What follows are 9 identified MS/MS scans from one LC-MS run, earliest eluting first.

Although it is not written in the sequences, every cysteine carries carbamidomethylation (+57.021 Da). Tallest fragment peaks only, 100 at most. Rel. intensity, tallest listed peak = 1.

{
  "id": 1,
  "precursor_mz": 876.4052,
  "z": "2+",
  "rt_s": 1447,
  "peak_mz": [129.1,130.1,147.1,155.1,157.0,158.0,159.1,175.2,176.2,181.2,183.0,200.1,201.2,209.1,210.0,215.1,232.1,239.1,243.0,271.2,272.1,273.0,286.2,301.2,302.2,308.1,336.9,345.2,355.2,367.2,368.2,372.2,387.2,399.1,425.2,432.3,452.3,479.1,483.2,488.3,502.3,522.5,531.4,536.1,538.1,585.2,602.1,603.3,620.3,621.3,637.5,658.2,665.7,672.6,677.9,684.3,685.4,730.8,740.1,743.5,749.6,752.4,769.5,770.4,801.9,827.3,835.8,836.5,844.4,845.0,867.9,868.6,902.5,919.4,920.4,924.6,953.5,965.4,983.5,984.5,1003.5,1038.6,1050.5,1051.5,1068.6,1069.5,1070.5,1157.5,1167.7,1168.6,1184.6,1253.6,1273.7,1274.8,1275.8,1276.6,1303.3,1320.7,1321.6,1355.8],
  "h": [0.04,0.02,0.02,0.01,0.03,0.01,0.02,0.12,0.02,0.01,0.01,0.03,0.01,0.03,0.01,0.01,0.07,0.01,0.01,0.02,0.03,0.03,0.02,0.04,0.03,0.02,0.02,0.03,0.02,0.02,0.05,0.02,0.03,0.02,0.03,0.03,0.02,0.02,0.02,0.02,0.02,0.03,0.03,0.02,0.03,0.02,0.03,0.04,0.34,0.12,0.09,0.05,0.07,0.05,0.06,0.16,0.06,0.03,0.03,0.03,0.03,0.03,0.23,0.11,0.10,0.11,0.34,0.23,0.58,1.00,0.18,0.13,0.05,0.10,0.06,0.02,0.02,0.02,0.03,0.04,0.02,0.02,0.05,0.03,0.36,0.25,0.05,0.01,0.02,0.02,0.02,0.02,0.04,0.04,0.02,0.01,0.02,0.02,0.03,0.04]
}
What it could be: {"QM[Oxidation]RHDPSDTHWLGR": "high, 99%"}
Bond coverage: 7 of 13
Source protein: Transketolase (tkt, A0QWY0)
Species: Mycolicibacterium smegmatis
Fragment annotation:
1068.6  y9
1069.5  y9 iso1
769.5  y6
684.3  b5
175.2  y1
770.4  y6 iso1
232.1  y2
685.4  b5 iso1
1050.5  y9-H2O
157.0  y1-H2O
345.2  y3
752.4  y6-NH3
432.3  b3
531.4  y4
983.5  b8
953.5  y8-H2O
1320.7  y11

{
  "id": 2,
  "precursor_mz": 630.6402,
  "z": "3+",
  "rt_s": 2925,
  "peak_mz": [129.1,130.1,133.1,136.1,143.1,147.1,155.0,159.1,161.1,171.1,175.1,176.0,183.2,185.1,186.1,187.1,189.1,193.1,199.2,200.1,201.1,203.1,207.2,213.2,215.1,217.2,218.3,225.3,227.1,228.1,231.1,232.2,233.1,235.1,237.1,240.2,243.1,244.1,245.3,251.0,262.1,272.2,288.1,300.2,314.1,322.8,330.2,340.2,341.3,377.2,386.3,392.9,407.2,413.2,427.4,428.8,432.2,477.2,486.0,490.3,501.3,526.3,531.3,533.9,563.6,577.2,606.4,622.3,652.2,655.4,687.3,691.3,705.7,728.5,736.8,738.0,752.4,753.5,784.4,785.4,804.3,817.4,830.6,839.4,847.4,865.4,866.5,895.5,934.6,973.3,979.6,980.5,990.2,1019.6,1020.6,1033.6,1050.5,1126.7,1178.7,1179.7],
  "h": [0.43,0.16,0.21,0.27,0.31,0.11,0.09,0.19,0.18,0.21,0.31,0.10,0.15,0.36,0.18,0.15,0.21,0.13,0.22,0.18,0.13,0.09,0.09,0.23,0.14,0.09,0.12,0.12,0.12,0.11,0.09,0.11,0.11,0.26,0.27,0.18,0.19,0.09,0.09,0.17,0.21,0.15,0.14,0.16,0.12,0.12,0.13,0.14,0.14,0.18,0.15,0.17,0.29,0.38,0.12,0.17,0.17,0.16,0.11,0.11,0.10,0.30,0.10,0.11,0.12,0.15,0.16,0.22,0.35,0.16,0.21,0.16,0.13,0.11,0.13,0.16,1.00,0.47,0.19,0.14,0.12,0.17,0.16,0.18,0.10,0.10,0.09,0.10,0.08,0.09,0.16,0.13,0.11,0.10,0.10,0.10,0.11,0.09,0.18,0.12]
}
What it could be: {"STCTYVGAANLPELHEK": "high, 99%"}
Bond coverage: 11 of 16
Source protein: GMP reductase (guaB1, A0QYE8)
Species: Mycolicibacterium smegmatis
Fragment annotation:
752.4  y6
753.5  y6 iso1
129.1  y1-H2O
413.2  y3
175.1  b3++
526.3  y4
136.1  imm. Y
189.1  b2
171.1  b2-H2O
1178.7  y11
161.1  a2
655.4  y5
979.6  y8
1179.7  y11 iso1
490.3  y8++
147.1  y1
1050.5  y9
865.4  y7

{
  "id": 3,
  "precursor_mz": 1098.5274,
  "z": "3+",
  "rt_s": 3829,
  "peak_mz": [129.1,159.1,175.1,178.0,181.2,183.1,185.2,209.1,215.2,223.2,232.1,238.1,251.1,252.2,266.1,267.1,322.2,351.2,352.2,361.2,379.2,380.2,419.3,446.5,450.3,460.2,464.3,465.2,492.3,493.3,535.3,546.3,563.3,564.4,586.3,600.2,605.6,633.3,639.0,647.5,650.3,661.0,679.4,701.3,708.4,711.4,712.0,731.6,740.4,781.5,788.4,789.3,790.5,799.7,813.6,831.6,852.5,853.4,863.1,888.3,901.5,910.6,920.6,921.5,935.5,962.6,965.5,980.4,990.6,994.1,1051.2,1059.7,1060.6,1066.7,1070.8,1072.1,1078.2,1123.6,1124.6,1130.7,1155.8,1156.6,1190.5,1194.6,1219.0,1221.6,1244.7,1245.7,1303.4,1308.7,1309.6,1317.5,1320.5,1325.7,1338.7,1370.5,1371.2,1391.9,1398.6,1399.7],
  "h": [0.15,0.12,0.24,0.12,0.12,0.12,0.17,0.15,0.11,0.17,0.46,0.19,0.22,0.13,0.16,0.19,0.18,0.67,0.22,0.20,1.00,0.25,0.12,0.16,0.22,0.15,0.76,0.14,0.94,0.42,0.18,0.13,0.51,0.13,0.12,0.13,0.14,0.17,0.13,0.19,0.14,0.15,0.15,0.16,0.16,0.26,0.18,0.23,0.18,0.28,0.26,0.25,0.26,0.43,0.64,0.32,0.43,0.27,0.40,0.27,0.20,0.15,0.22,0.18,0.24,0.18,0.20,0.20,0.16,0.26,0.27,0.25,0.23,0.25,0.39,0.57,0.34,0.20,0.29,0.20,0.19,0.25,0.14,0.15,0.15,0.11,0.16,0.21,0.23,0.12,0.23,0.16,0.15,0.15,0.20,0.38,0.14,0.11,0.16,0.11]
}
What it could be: {"LGAHLASGTTVM[Oxidation]HEGFVNFNAGTLGTSM[Oxidation]VEGR": "high, 99%"}
Bond coverage: 16 of 31
Source protein: 2,3,4,5-tetrahydropyridine-2,6-dicarboxylate N-succinyltransferase (dapD, A0R2G5)
Species: Mycolicibacterium smegmatis
Fragment annotation:
379.2  b4
492.3  b5
464.3  a5
351.2  a4
813.6  b16++
563.3  b6
232.1  y2
852.5  y8
493.3  b5 iso1
863.1  b17++
853.4  y8 iso1
711.4  b14++
790.5  b9-H2O
380.2  b4 iso1
175.1  y1
965.5  y9
361.2  y3
1123.6  y11
535.3  a6
460.2  y4
1194.6  y12
679.4  a8
650.3  b7
564.4  b6 iso1
1308.7  y13
1221.6  b24++
215.2  y2-NH3

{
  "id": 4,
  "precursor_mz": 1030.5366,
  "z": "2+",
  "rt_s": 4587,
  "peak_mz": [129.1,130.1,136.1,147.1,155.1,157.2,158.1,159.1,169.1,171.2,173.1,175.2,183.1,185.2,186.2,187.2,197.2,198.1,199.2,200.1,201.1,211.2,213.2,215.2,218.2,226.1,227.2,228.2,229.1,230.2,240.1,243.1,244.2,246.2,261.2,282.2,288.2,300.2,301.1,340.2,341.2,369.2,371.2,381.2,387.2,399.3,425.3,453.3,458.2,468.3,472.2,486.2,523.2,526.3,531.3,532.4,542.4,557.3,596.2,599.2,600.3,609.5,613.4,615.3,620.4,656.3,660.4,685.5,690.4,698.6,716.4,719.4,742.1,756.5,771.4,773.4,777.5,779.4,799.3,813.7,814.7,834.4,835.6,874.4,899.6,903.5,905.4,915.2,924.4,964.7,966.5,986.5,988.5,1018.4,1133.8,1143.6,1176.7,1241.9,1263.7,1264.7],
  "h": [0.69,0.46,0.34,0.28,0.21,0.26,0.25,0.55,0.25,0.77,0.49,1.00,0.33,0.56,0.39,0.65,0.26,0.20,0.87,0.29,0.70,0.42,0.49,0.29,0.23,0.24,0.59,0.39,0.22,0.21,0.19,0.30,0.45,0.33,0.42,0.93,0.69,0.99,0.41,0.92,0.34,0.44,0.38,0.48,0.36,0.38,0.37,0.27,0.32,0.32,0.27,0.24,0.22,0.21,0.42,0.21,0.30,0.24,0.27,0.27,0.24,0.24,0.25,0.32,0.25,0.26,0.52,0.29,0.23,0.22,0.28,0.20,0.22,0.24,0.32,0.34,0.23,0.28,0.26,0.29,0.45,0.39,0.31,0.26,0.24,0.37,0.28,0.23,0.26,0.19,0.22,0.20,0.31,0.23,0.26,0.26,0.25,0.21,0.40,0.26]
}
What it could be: {"VVTVSPDVSSTTNLGGWVNK": "high, 99%"}
Bond coverage: 12 of 19
Fragment annotation:
300.2  b3
282.2  b3-H2O
199.2  b2
171.2  a2
129.1  y1-H2O
159.1  imm. W
660.4  y6
381.2  b4-H2O
261.2  y2
1263.7  y12
399.3  b4
773.4  y7
468.3  b5-H2O
988.5  y9
243.1  y2-H2O
147.1  y1
779.4  b8-H2O
1264.7  y12 iso1
1176.7  y11
486.2  b5
756.5  y7-NH3
698.6  b7

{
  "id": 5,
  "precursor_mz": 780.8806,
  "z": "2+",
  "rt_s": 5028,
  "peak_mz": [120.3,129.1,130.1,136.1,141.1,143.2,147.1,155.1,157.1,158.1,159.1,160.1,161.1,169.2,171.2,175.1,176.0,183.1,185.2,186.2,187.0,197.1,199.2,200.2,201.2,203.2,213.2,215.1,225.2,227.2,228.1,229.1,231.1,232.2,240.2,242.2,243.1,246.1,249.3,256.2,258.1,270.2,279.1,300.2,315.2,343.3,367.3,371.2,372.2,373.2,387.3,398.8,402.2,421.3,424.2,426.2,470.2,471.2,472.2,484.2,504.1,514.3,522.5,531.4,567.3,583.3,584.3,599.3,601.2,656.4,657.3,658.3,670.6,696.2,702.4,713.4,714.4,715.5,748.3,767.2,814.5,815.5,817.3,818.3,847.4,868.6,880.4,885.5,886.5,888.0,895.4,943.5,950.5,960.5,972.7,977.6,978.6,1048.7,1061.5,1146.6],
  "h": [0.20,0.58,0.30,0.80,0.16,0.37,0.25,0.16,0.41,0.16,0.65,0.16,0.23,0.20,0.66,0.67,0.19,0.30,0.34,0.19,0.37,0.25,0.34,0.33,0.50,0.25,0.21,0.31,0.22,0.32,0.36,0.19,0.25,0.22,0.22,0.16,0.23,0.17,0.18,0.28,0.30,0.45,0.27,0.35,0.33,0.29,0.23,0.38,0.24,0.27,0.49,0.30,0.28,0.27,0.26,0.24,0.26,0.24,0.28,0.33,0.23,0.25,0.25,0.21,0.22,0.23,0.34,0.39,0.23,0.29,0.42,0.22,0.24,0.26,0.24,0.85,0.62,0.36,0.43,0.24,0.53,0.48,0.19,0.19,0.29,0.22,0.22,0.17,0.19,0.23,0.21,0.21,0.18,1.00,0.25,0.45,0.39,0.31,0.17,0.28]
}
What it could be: {"GVDDLTLVGDEWNK": "high, 99%"}
Bond coverage: 7 of 13
Source protein: Hydrolase, alpha/beta fold family protein (MSMEG_5209, A0R2R7)
Species: Mycolicibacterium smegmatis
Fragment annotation:
960.5  y8
159.1  imm. W
129.1  a2
387.3  b4
748.3  y6
157.1  b2
847.4  y7
424.2  y7++
147.1  y1
583.3  b6-H2O
601.2  b6
943.5  y8-NH3
531.4  y9++
1061.5  y9

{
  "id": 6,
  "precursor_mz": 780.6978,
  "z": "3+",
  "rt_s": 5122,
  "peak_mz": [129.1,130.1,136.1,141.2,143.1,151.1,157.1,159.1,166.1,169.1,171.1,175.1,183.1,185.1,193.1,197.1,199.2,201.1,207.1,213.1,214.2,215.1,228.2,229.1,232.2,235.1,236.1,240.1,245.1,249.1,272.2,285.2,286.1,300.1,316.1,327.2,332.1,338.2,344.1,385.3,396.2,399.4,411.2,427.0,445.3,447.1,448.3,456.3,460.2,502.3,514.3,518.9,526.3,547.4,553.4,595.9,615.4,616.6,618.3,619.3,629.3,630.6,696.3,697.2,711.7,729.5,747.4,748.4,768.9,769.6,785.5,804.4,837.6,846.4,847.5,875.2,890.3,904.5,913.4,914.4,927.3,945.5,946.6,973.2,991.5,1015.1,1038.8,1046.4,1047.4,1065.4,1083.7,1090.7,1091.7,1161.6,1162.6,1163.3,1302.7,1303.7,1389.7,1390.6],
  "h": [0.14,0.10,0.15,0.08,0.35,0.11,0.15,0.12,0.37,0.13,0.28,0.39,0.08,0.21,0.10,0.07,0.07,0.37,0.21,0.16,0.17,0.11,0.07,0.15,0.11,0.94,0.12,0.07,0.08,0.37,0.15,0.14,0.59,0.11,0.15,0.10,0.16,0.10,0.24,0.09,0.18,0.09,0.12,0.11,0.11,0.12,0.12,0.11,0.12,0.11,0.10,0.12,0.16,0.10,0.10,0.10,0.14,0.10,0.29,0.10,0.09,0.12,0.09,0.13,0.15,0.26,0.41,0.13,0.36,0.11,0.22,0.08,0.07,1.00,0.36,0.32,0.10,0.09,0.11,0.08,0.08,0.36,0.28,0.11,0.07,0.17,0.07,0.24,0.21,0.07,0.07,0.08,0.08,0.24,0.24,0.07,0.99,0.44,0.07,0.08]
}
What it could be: {"TM[Oxidation]M[Oxidation]PVPDPHPDVFDTGWPLR": "high, 99%"}
Bond coverage: 12 of 19
Fragment annotation:
1302.7  y11
286.1  y4++
1303.7  y11 iso1
747.4  y19+++
175.1  y1
249.1  b2
768.9  y13++
875.2  y15++
729.5  y6
1046.4  y18++
396.2  b3
157.1  y1-H2O
159.1  imm. W
973.2  y17++
553.4  y4-H2O
385.3  y3
1090.7  y9
804.4  b7
991.5  y8
1083.7  b19++

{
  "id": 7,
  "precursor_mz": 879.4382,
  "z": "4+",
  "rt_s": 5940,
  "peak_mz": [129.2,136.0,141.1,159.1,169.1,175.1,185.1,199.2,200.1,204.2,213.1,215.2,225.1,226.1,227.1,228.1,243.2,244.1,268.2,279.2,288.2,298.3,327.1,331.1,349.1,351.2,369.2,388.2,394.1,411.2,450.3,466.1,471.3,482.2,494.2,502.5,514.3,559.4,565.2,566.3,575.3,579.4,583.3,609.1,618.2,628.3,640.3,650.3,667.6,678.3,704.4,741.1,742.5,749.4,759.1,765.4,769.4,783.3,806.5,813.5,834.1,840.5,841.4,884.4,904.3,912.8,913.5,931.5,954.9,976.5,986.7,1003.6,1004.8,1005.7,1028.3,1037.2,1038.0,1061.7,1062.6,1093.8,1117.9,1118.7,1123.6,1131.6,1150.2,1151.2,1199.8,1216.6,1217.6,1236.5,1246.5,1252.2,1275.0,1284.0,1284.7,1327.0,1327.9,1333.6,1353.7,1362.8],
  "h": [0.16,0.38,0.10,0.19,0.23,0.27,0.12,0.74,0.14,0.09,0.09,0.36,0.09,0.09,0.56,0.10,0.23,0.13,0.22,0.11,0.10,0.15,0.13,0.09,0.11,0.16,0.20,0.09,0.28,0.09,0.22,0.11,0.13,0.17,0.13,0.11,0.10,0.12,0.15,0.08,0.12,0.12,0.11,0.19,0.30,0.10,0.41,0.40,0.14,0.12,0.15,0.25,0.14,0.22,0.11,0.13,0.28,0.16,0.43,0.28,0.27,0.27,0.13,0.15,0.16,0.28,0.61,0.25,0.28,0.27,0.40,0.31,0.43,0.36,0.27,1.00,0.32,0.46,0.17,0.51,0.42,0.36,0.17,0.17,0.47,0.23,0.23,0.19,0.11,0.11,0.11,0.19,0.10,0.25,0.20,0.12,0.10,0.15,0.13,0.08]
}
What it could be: {"LIASENYASPAVLLTM[Oxidation]GTWFSDKYAEGTIGHR": "high, 99%"}
Bond coverage: 24 of 31
Source protein: Serine hydroxymethyltransferase (glyA, A0R2V7)
Species: Mycolicibacterium smegmatis
Fragment annotation:
1037.2  y18++
199.2  a2
227.1  b2
1093.8  y19++
1150.2  y20++
640.3  y6
986.7  y17++
136.0  imm. Y
1003.6  y9
769.4  y7
834.1  y14++
840.5  y8
175.1  y1
1284.0  y23++
741.1  y13++
931.5  b9-H2O
1199.8  y21++
369.2  y3
1216.6  b12
159.1  imm. W
1131.6  y10
482.2  y4
351.2  y3-H2O
298.3  b3
1333.6  y12
841.4  y8 iso1
1217.6  b12 iso1
1246.5  y11
583.3  y5
502.5  y9++
628.3  b6
514.3  b5
1362.8  y25++

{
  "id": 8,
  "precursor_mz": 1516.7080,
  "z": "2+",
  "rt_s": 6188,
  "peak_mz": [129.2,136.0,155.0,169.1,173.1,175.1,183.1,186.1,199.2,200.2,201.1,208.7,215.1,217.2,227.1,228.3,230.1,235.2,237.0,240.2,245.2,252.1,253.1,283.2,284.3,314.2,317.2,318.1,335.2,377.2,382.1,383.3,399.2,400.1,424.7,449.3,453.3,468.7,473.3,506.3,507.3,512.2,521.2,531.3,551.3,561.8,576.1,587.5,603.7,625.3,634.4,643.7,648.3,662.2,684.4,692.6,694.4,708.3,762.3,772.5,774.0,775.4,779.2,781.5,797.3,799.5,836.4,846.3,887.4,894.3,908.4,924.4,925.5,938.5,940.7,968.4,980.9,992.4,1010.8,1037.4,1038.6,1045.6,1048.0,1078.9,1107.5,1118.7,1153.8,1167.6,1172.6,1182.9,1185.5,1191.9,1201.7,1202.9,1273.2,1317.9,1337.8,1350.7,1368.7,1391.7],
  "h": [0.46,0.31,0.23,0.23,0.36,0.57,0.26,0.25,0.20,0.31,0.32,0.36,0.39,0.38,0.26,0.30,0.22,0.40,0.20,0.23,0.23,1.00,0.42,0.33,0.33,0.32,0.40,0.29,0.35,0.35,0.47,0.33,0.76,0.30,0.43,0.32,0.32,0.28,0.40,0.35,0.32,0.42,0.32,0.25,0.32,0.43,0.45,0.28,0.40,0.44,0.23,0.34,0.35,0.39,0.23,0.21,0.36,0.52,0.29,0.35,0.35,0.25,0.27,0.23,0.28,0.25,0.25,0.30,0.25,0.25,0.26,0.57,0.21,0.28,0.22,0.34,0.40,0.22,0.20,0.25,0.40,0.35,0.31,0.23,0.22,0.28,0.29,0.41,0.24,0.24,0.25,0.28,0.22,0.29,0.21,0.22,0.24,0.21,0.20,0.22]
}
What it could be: {"NHM[Oxidation]IIM[Oxidation]PDADLDQAVDALIGAGYGSAGER": "fairly high, 90%"}
Bond coverage: 8 of 28
Source protein: methylmalonate-semialdehyde dehydrogenase (CoA acylating) (mmsA, I7F8Q0)
Species: Mycolicibacterium smegmatis
Fragment annotation:
252.1  b2
399.2  b3
175.1  y1
924.4  y10
382.1  b3-NH3
625.3  b5
512.2  b4
772.5  b6
136.0  imm. Y
799.5  b14++
1037.4  b9-H2O or y11
1317.9  y26++
925.5  y10 iso1

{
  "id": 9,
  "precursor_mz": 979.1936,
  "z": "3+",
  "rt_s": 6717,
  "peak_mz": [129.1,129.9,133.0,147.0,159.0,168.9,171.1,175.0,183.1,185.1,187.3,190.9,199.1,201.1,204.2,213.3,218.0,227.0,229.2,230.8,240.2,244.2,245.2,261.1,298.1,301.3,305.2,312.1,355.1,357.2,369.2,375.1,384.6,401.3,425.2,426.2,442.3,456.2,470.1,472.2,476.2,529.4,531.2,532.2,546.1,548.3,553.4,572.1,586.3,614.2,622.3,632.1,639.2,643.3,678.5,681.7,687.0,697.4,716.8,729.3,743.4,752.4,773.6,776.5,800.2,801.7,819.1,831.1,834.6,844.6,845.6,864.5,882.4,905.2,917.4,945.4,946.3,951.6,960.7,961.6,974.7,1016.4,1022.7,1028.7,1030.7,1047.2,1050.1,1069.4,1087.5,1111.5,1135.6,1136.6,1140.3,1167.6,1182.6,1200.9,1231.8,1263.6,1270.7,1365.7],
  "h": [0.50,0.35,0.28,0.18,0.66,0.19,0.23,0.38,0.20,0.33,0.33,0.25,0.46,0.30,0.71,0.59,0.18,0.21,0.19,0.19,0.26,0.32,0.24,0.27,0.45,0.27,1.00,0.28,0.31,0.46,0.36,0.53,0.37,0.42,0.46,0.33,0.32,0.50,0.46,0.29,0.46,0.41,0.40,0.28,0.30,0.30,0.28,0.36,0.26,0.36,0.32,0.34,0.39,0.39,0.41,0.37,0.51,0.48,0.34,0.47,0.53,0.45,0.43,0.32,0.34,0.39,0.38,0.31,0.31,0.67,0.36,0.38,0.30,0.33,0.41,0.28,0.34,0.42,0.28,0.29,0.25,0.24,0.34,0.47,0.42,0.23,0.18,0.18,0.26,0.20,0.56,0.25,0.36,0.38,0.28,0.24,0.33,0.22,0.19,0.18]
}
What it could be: {"TDGTVWTTDKDGIILALLASEIFAVTGK": "high, 99%"}
Bond coverage: 13 of 27
Source protein: Phosphoglucomutase, alpha-D-glucose phosphate-specific (pgm, A0QUA6)
Species: Mycolicibacterium smegmatis
Fragment annotation:
305.2  y3
204.2  y2
844.6  b16++
159.0  imm. W
1135.6  y11
375.1  b4
129.1  y1-H2O
456.2  b5-H2O
199.1  b2-H2O
752.4  b14++
773.6  y15++
951.6  y9
864.5  y8
1022.7  y10
716.8  y14++
622.3  y6
553.4  b10++
1136.6  y11 iso1
147.0  y1

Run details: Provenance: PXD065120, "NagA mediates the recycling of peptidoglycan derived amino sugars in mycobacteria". The sample material stems from Mycolicibacterium smegmatis. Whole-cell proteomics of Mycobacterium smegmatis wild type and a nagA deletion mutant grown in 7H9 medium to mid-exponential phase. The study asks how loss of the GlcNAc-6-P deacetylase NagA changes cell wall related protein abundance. Cells grown in 7H9 to OD600 0.8, lysed by lysozyme, bead-beating and sonication; proteins run briefly on SDS-PAGE, in-gel trypsin digestion; nanoLC on Orbitrap Fusion, HCD, label-free. Experimental condition: material: whole cells; medium: Middlebrook 7H9; time: mid-exponential phase (OD600 0.8); genotype: nagA deletion mutant. The enzyme used for digestion was trypsin. The data come from Orbitrap Fusion. Low-resolution MS/MS; allow 0.5 m/z on fragment masses.